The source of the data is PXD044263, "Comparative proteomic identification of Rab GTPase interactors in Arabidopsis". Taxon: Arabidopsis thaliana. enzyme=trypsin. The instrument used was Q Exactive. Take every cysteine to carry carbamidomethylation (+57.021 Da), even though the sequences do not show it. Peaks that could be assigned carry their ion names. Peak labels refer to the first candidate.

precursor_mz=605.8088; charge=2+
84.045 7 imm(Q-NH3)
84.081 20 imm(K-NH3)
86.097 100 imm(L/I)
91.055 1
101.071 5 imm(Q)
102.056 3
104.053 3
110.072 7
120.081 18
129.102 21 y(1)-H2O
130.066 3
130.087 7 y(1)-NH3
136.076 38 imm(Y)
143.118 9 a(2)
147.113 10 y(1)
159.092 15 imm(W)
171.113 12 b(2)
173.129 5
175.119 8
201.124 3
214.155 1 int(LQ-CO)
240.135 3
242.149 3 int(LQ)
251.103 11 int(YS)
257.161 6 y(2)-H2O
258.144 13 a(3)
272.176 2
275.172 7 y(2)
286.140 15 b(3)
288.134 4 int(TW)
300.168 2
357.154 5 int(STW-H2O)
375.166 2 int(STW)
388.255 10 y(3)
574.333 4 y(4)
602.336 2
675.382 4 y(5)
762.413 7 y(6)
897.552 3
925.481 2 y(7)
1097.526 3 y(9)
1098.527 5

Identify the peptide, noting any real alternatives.
LGDYSTWLQK
Reliability: near certain

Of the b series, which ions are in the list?
b2 and b3.

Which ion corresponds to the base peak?
Assignment for m/z 86.097: imm(L/I), i.e. the immonium ion of leucine or isoleucine.

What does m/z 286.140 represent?
The ion b(3) accounts for m/z 286.140: the first 3 residues (LGD), charge 1+.